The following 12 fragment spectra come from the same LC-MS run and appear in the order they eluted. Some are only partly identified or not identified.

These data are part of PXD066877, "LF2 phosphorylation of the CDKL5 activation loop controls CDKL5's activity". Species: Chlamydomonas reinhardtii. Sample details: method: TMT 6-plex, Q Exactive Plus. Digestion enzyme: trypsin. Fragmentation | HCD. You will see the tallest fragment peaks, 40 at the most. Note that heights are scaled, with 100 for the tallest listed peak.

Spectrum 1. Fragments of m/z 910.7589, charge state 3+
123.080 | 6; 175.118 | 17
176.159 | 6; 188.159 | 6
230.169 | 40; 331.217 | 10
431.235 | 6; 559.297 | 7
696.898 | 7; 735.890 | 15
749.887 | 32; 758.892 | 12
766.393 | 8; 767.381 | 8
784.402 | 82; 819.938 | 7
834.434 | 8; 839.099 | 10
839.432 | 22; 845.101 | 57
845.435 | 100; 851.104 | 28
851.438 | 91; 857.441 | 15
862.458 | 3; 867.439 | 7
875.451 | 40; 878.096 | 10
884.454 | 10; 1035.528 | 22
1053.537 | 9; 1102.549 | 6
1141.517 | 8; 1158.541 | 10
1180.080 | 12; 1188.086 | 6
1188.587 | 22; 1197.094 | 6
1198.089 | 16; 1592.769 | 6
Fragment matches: 175.12 is y1 +R, 559.30 is y6, 878.10 is parent-H3PO4^3, 230.17 is cleaved tag
Sequences that fit:
  (+229.16)-GAGGT(+79.97)PT(+79.97)AAK(+229.16)GGGGGGGGGGGGGGRGGGR (60%)

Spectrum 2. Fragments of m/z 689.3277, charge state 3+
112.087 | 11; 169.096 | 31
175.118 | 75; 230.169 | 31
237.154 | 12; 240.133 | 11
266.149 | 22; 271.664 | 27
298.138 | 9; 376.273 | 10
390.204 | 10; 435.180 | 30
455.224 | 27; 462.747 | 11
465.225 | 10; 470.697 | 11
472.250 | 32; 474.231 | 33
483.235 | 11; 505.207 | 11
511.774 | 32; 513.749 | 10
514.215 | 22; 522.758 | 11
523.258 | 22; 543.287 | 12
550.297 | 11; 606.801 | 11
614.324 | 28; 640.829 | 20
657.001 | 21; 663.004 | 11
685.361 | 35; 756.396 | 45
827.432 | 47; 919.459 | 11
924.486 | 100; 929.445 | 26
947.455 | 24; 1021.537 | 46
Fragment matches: 175.12 is y1 +R, 472.25 is y4 +PAE, 543.29 is y5 +A, 614.32 is y6 +A, 685.36 is y7 +A, 756.40 is y8 +A, 827.43 is y9 +A, 924.49 is y10 +P, 462.75 is y10^2, 1021.54 is y11 +P, 237.15 is b2^2 +(+229.16)-SR, 455.22 is y4-NH3, 271.66 is b3-H3PO4^2, 435.18 is b5-H2O^2, 470.70 is b6-H2O^2, 947.46 is b7-H3PO4, 474.23 is b7-H3PO4^2, 514.22 is b7-H2O^2, 522.76 is b8-H3PO4^2, 606.80 is b10-H3PO4^2, 169.10 is internal PA, 240.13 is internal PAA, 266.15 is internal PPA, 298.14 is internal PAE, 112.09 is imm(R-NH3), 230.17 is cleaved tag
Sequences that fit:
  (+229.16)-SRS(+79.97)C(+57.02)SASPPAAAAAPAER (55%)
  (+229.16)-SRSC(+57.02)SAS(+79.97)PPAAAAAPAER (30%)
  (+229.16)-SRSC(+57.02)S(+79.97)ASPPAAAAAPAER (10%)
  (+229.16)-S(+79.97)RSC(+57.02)SASPPAAAAAPAER (5%)
Localization is not certain.

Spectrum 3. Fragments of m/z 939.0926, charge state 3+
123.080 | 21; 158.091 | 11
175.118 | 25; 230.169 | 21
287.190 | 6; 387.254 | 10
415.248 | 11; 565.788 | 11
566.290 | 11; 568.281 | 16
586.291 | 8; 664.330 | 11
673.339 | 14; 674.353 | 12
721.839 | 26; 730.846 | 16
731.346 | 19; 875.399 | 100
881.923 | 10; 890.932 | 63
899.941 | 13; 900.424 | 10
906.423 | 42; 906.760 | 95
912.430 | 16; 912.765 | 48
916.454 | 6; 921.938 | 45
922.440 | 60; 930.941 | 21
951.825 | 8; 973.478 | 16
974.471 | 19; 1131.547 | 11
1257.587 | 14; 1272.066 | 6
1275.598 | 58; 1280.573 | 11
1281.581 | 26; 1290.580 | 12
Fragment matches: 175.12 is y1 +R, 674.35 is y8, 916.45 is y12, 973.48 is y13 +G, 1131.55 is y15 +SA, 1275.60 is y17 +GS, 287.19 is b1 +(+229.16)-G, 415.25 is b3 +GA, 673.34 is b7, 875.40 is b9 +SD, 974.47 is b10 +V, 565.79 is b11^2 +R, 158.09 is y1-NH3, 1257.59 is y17-H2O, 921.94 is y22-H3PO4^2, 664.33 is b13-H3PO4^2, 721.84 is b14-H3PO4^2, 387.25 is a3, 906.42 is parent-H3PO4^3, 230.17 is cleaved tag, 566.29 is b11^2 M+1, 906.76 is parent-H3PO4^3 M+1, 922.44 is y22-H3PO4^2 M+1
Sequences that fit:
  (+229.16)-GGAGGGSSDVRS(+79.97)QDGSSAGGGGAGGAGGLSR (75%)
  (+229.16)-GGAGGGSSDVRSQDGS(+79.97)SAGGGGAGGAGGLSR (10%)
Localization is not certain.

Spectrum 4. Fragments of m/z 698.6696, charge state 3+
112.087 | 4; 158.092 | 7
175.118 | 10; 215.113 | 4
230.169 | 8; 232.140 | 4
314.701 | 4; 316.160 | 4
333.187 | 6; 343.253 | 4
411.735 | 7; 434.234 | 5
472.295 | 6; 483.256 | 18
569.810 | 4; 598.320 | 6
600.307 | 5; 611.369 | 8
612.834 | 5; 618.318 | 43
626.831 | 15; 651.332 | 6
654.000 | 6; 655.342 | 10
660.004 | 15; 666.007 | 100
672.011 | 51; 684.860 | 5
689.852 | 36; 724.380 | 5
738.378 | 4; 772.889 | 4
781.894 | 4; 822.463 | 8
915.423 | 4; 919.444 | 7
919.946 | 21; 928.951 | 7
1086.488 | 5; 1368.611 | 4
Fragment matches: 175.12 is y1 +R, 232.14 is y2 +G, 333.19 is y3 +T, 434.23 is y4 +T, 618.32 is y6 +PS, 343.25 is b1 +(+229.16)-L, 472.30 is b2 +E, 314.70 is b3^2 +R, 569.81 is b11^2, 598.32 is b12^2 +G, 626.83 is b13^2 +G, 655.34 is b14^2 +G, 158.09 is y1-NH3, 215.11 is y2-NH3, 316.16 is y3-NH3, 600.31 is y6-H2O, 915.42 is y11-H3PO4, 1086.49 is y14-H3PO4, 1368.61 is y18-H3PO4, 611.37 is b3-NH3, 822.46 is b6-NH3, 411.74 is b6-NH3^2, 689.85 is b15-H3PO4^2, 738.38 is b16-H3PO4^2, 781.89 is b17-H3PO4^2, 666.01 is parent-H3PO4^3, 112.09 is imm(R-NH3), 230.17 is cleaved tag
Sequences that fit:
  (+229.16)-LERPGGAGGGGGGGS(+79.97)PSTTGR (99%)

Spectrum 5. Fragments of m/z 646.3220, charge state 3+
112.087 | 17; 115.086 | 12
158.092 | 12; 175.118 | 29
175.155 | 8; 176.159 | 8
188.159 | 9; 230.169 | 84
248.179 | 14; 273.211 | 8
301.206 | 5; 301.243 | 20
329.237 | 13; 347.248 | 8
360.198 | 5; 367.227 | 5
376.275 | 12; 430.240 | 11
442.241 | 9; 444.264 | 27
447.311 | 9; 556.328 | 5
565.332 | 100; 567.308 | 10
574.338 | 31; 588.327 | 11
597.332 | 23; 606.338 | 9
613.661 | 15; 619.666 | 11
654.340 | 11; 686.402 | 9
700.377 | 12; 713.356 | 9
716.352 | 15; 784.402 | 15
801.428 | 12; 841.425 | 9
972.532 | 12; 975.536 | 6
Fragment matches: 175.12 is y1 +R, 430.24 is y4 +PAS, 716.35 is b8, 158.09 is y1-NH3, 613.66 is parent-H3PO4^3, 112.09 is imm(R-NH3), 230.17 is cleaved tag
Sequences that fit:
  (+229.16)-GGSGGGGGLAAAAARS(+79.97)PASR (60%)

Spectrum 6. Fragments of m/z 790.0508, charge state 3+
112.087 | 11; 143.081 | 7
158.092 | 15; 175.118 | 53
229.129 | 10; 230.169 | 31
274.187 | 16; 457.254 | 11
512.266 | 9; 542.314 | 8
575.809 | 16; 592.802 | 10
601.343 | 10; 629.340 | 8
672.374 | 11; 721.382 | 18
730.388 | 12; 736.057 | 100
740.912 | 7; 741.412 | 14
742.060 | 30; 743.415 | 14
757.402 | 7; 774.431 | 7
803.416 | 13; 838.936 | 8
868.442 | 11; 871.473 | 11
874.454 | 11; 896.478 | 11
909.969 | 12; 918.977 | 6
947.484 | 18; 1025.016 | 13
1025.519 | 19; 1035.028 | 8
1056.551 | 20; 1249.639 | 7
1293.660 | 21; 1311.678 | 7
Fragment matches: 175.12 is y1 +R, 601.34 is y7, 672.37 is y8 +A, 743.42 is y9 +A, 871.47 is y10 +Q, 1056.55 is y12 +GQ, 1311.68 is y15 +PGT, 158.09 is y1-NH3, 229.13 is y2-NH3, 1293.66 is y15-H2O, 868.44 is y19-H3PO4^2, 918.98 is y20-H3PO4^2, 947.48 is y21-H3PO4^2, 542.31 is b4-CH4SO, 112.09 is imm(R-NH3), 230.17 is cleaved tag
Sequences that fit:
  (+229.16)-M(+15.99)GTAS(+79.97)QRPGTGQQAAAAAAAAR (45%)
  (+229.16)-M(+15.99)GT(+79.97)ASQRPGTGQQAAAAAAAAR (25%)
  (+229.16)-M(+15.99)GTASQRPGT(+79.97)GQQAAAAAAAAR (20%)
Localization is not certain.

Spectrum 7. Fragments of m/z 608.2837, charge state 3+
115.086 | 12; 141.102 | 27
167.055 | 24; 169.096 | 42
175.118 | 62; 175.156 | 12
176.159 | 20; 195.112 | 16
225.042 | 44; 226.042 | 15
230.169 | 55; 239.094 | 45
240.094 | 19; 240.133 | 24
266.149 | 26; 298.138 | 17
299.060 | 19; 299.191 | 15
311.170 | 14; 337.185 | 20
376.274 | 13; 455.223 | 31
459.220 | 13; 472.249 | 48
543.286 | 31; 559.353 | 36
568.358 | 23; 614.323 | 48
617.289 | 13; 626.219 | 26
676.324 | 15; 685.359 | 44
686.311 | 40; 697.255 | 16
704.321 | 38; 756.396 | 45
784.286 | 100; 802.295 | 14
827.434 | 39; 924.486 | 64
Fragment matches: 175.12 is y1 +R, 472.25 is y4 +PAE, 543.29 is y5 +A, 614.32 is y6 +A, 685.36 is y7 +A, 756.40 is y8 +A, 827.43 is y9 +A, 924.49 is y10 +P, 802.30 is b5, 455.22 is y4-NH3, 459.22 is b2-H3PO4, 626.22 is b3-H2O, 617.29 is b4-H3PO4, 697.26 is b4-H2O, 704.32 is b5-H3PO4, 784.29 is b5-H2O, 141.10 is internal PA-CO, 169.10 is internal PA, 195.11 is internal PP, 240.13 is internal PAA, 266.15 is internal PPA, 298.14 is internal PAE, 311.17 is internal PAAA, 337.19 is internal PPAA, 230.17 is cleaved tag
Sequences that fit:
  (+229.16)-S(+79.97)C(+57.02)SASPPAAAAAPAER (98%)

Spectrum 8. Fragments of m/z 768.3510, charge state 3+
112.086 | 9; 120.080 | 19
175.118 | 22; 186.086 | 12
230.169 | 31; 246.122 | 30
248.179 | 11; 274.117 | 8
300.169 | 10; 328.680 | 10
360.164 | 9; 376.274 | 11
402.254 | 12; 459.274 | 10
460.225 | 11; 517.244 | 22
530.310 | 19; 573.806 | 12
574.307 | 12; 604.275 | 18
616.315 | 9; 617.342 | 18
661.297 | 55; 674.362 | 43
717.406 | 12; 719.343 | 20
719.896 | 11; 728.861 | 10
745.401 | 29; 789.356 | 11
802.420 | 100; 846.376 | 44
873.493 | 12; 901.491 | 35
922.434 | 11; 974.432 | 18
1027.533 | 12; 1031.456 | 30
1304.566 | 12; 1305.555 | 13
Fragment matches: 175.12 is y1 +R, 460.23 is y6, 517.24 is y7 +G, 604.28 is y8 +S, 661.30 is y9 +G, 789.36 is y10 +Q, 846.38 is y11 +G, 974.43 is y13 +GA, 1031.46 is y14 +G, 402.25 is b2 +(+229.16)-TA, 459.27 is b3 +G, 530.31 is b4 +A, 617.34 is b5 +S, 674.36 is b6 +G, 745.40 is b7 +A, 802.42 is b8 +G, 901.49 is b9 +V, 1304.57 is y17-H3PO4, 1027.53 is b11-H3PO4, 717.41 is a7, 873.49 is a9, 186.09 is internal GQ, 112.09 is imm(R-NH3), 120.08 is imm(F), 230.17 is cleaved tag
Sequences that fit:
  (+229.16)-TAGASGAGVGS(+79.97)FGGAGQGSGGGGGGR (99%)

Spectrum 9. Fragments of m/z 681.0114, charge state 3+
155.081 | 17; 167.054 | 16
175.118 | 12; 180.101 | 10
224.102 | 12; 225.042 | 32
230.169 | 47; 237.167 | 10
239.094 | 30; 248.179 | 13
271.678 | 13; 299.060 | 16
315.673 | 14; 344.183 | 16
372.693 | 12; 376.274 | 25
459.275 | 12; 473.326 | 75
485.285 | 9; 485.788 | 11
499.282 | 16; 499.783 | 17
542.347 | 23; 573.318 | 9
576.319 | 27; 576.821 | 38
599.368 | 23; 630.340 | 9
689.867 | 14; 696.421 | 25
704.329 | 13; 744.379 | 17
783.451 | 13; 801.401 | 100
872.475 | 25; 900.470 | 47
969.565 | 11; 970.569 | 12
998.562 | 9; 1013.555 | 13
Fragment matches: 376.27 is y1 +K(+229.16), 473.33 is y2 +P, 237.17 is y2^2, 459.28 is b3 +(+229.16)-SAA, 573.32 is b5 +GG, 630.34 is b6 +G, 744.38 is b8 +GG, 801.40 is b9 +G, 900.47 is b10 +V, 1013.56 is b11 +L, 542.35 is y3-H3PO4, 271.68 is y3-H3PO4^2, 599.37 is y4-H3PO4, 696.42 is y5-H3PO4, 783.45 is y6-H3PO4, 872.48 is a10, 155.08 is internal PG, 230.17 is cleaved tag
Sequences that fit:
  (+229.16)-SAAGGGGGGVLM(+15.99)SPGS(+79.97)PK(+229.16) (99%)

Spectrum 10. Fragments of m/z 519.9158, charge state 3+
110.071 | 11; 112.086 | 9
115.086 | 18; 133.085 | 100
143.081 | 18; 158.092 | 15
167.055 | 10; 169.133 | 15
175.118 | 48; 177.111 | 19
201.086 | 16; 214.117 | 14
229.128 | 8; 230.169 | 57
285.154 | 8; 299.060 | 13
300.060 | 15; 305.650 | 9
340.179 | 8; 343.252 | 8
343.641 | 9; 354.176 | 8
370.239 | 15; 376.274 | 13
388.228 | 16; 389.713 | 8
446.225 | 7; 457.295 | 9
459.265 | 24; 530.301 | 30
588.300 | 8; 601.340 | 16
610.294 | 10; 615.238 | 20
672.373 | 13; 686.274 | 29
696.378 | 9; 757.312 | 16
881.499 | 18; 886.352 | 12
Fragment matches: 175.12 is y1 +R, 388.23 is y4 +AAA, 459.27 is y5 +A, 530.30 is y6 +A, 601.34 is y7 +A, 672.37 is y8 +A, 615.24 is b3 +(+229.16)-S(+79.97)M(+15.99)A, 686.27 is b4 +A, 757.31 is b5 +A, 886.35 is b6 +E, 158.09 is y1-NH3, 229.13 is y2-NH3, 446.23 is b2-H3PO4, 588.30 is b4-H3PO4, 214.12 is internal AAA, 285.15 is internal AAAA, 112.09 is imm(R-NH3), 230.17 is cleaved tag
Sequences that fit:
  (+229.16)-S(+79.97)M(+15.99)AAAEAAAAAAAR (99%)

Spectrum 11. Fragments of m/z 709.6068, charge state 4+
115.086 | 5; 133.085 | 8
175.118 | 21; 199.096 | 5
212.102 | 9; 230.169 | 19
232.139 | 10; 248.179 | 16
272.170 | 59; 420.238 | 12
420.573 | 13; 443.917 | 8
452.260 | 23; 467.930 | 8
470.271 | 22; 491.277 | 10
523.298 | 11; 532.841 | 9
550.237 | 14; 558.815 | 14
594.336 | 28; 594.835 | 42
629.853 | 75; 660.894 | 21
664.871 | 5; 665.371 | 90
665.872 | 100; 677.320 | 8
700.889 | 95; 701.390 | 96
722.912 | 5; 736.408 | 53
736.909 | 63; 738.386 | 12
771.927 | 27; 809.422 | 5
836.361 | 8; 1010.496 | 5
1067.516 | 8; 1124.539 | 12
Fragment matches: 175.12 is y1 +R, 272.17 is y2 +P, 550.24 is y4 +PT(+79.97), 836.36 is y7 +SAQ, 523.30 is b5^2, 558.82 is b6^2 +A, 594.34 is b7^2 +A, 629.85 is b8^2 +A, 665.37 is b9^2 +A, 700.89 is b10^2 +A, 736.41 is b11^2 +A, 771.93 is b12^2 +A, 452.26 is y4-H3PO4, 738.39 is y7-H3PO4, 809.42 is y8-H3PO4, 1010.50 is y11-H3PO4, 1067.52 is y12-H3PO4, 1124.54 is y13-H3PO4, 230.17 is cleaved tag, 665.87 is b9^2 M+1, 701.39 is b10^2 M+1, 736.91 is b11^2 M+1
Sequences that fit:
  (+229.16)-EAK(+229.16)EEAAAAAAAAGGGGSASAQPT(+79.97)PR (90%)
  (+229.16)-EAK(+229.16)EEAAAAAAAAGGGGSAS(+79.97)AQPTPR (5%)
Localization is not certain.

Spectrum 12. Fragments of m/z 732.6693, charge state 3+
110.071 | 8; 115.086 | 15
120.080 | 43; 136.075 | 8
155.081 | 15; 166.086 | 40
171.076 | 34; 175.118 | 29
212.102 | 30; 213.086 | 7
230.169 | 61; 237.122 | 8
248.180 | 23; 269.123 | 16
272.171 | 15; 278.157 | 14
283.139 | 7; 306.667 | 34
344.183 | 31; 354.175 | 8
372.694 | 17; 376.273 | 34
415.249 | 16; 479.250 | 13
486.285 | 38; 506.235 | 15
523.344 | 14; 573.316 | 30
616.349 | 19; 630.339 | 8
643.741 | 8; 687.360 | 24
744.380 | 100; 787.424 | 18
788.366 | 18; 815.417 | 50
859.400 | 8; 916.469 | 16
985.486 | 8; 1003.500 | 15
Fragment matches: 166.09 is y1 +F, 237.12 is y2 +A, 415.25 is b3 +(+229.16)-GGA, 486.29 is b4 +A, 573.32 is b5 +S, 630.34 is b6 +G, 687.36 is b7 +G, 744.38 is b8 +G, 815.42 is b9 +A, 916.47 is b10 +T, 1003.50 is b11 +S, 985.49 is b11-H2O, 787.42 is a9, 155.08 is internal PG, 212.10 is internal PGG, 269.12 is internal PGGG, 283.14 is internal GGPA, 354.18 is internal PGGAA, 120.08 is imm(F), 230.17 is cleaved tag
Sequences that fit:
  (+229.16)-GGAASGGGATSPGGGPAS(+79.97)PGGAAAF (85%)